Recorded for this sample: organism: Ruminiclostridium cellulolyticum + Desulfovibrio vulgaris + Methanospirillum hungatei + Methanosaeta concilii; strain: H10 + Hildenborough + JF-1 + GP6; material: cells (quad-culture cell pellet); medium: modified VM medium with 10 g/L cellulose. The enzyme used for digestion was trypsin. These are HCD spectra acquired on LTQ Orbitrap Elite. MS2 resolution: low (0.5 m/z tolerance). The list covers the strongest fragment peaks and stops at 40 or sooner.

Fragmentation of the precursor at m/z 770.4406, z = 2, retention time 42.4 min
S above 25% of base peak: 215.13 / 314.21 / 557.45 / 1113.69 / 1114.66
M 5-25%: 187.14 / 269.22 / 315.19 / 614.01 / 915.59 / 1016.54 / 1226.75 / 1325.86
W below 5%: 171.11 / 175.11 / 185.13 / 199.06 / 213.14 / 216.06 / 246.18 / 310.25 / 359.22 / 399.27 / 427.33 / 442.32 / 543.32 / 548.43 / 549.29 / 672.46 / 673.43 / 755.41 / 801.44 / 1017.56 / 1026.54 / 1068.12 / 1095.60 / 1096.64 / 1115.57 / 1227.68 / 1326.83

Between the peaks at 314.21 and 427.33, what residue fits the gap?
The separation is 113.12, consistent with leucine or isoleucine (L/I) at residue mass 113.08.

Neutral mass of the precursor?
The value is 1538.867 Da, the product of (m/z − 1.00728) and 2.

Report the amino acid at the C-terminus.
Arginine [R].

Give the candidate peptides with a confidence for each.
1. TLVIPTNEELAIAR (99%)

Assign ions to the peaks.
175.11: y1, 187.14: a2, 215.13: b2, 246.18: y2, 314.21: b3, 359.22: y3, 399.27: a4, 427.33: b4, 543.32: y5, 548.43: y10-H2O²⁺, 557.45: y10²⁺, 614.01: y11²⁺, 672.46: y6, 673.43: y6 isotope, 915.59: y8, 1016.54: y9, 1017.56: y9 isotope, 1095.60: y10-H2O, 1113.69: y10, 1114.66: y10 isotope, 1226.75: y11, 1227.68: y11 isotope, 1325.86: y12, 1326.83: y12 isotope